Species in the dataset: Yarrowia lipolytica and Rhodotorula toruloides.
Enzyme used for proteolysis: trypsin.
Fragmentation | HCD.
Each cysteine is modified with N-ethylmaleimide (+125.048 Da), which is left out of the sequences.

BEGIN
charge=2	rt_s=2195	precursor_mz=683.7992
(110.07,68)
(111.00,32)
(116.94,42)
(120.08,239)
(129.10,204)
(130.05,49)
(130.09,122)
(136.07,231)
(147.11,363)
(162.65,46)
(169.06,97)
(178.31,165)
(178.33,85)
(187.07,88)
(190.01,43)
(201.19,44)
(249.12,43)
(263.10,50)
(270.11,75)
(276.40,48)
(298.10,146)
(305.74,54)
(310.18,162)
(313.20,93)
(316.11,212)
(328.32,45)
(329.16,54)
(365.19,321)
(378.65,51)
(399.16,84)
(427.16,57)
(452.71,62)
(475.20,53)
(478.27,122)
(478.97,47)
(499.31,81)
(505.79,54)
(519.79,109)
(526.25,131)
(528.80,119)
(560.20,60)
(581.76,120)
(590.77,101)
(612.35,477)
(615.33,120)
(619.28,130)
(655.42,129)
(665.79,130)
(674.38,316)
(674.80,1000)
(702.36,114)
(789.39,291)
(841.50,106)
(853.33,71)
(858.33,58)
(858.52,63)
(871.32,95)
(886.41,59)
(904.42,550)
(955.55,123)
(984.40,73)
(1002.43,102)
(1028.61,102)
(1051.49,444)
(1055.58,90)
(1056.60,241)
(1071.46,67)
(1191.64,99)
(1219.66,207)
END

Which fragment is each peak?
ion	m/z
prec-H2O^2+	674.80
y8	904.42
y9	1051.49
y1	147.11
y3	365.19
y7	789.39
immonium F	120.08
b3	316.11
y1-H2O	129.10
b3-H2O	298.10
y9^2+	526.25
y11^2+	619.28
y4	478.27
y1-NH3	130.09
y5	615.33
y10-H2O^2+	581.76
y6	702.36
b9	1002.43
y10^2+	590.77
b2-H2O	169.06
b8-H2O	871.32
b2	187.07
b9-H2O	984.40
immonium H	110.07
b10-H2O	1071.46
y8^2+	452.71
b5-H2O	560.20
y8-H2O	886.41
DSSH internal	427.16

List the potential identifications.
EGEFDSSHISMK
Confidence in the match: very strong

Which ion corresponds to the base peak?
m/z: 674.80 | Ion: prec-H2O^2+ | Description: the whole peptide after loss of water